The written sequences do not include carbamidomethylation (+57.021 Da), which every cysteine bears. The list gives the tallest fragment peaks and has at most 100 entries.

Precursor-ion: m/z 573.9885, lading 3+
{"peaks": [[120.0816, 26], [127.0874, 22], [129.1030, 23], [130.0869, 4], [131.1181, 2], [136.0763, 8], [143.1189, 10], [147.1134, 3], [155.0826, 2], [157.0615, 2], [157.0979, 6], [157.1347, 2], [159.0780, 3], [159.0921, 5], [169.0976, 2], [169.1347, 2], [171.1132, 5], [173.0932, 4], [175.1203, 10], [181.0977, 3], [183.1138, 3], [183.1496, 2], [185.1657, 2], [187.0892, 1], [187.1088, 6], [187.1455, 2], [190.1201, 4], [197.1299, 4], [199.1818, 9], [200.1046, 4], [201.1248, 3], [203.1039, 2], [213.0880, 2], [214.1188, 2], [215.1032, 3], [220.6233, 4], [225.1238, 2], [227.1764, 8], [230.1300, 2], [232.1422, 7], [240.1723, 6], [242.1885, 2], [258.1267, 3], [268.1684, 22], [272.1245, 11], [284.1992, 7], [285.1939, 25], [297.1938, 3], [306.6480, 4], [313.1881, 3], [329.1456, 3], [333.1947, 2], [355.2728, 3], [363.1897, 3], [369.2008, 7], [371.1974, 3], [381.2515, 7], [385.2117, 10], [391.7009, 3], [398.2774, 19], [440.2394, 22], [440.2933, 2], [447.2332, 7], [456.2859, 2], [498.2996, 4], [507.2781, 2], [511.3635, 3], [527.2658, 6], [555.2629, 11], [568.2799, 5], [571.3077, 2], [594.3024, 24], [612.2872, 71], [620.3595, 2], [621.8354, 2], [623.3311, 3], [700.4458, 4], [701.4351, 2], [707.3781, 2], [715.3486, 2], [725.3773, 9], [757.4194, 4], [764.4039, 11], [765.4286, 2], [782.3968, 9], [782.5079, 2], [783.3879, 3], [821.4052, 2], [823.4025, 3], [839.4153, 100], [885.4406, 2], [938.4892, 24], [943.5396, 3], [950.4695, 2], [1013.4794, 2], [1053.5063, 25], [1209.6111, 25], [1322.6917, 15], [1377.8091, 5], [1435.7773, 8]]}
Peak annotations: y1 at 175.1203, y2 at 232.1422, y3 at 369.2008, y4 at 440.2394, y4++ at 220.6233, y5 at 555.2629, y6 at 612.2872, y6++ at 306.6480, y7 at 725.3773, y7++ at 363.1897, y8 at 782.3968, y8++ at 391.7009, y9 at 839.4153, y10 at 938.4892, y11 at 1053.5063, y11++ at 527.2658, y13 at 1209.6111, y14 at 1322.6917, y15 at 1435.7773, b2 at 285.1939, b3 at 398.2774, b4 at 511.3635, b10++ at 498.2996, y9-H2O at 821.4052, y12-NH3++ at 568.2799, b2-NH3 at 268.1684, b3-NH3 at 381.2515, internal GV-CO at 129.1030, internal LG-CO at 143.1189, internal GV at 157.0979, internal LG at 171.1132, internal VD-CO at 187.1088, internal LL-CO at 199.1818, internal VGG at 214.1188, internal VD at 215.1032, internal LL at 227.1764, internal GVD at 272.1245, internal LLG at 284.1992, internal DVGG at 329.1456, internal GVDV at 371.1974, internal LGVD at 385.2117
Putative peptide: LK[+43.0058]LLGVDVGGIGDAHGR [70%]; alternatively [+43.0058]-LKLLGVDVGGIGDAHGR [20%]
Localization is not certain.
Measured neutral mass: 1718.944 Da

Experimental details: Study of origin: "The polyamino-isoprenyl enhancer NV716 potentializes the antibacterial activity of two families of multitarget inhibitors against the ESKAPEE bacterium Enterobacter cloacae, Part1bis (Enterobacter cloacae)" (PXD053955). The sample derives from Enterobacter cloacae. Experimental condition: strain: ATCC 23355; material: cell lysate; extract: streptavidin enrichment of click-labelled proteins. Proteolytic enzyme: trypsin. The mass spectrometer used for acquisition was Q Exactive Plus. Processing: isotope clusters collapsed and converted to charge 1; other peaks left as measured.